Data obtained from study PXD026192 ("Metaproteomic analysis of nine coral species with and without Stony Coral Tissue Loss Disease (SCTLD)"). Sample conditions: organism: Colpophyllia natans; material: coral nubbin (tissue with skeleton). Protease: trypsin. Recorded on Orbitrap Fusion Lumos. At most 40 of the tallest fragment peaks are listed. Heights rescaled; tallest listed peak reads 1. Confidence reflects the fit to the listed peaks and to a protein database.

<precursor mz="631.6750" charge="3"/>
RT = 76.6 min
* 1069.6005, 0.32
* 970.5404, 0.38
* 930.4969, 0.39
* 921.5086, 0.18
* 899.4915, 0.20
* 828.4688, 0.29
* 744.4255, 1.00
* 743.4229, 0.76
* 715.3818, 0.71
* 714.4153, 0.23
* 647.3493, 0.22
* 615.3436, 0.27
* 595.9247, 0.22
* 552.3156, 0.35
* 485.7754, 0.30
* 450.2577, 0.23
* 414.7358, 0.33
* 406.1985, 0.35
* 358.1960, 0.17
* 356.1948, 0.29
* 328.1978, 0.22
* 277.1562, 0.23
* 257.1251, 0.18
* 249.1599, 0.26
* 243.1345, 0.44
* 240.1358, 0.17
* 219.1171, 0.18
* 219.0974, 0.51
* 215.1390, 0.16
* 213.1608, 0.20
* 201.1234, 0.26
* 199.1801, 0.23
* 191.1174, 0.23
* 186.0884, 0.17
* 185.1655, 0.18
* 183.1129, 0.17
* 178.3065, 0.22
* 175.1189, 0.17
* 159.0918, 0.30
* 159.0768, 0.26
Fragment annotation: {"219.0974": "y(2)", "356.1948": "b(5)", "552.3156": "b(7)", "715.3818": "b(8)", "828.4688": "b(9)", "899.4915": "b(10)", "970.5404": "b(11)", "1069.6005": "b(12)", "328.1978": "a(5)", "186.0884": "int GAG", "257.1251": "int GAGA", "406.1985": "int LEY"}
Proposed sequence: VGAGAPVYLAAVLEYLSAE
Est. probability: 90%
Elemental formula: C88H137N19O27
Calculated mass: 1891.9931 Da
Share of listed intensity explained: 33%
Cleavages seen: 8 of 18
Neutral mass: 1892.003 Da
Order taken from the database: V1-A5, P6-V7, L13-S17, A18-E19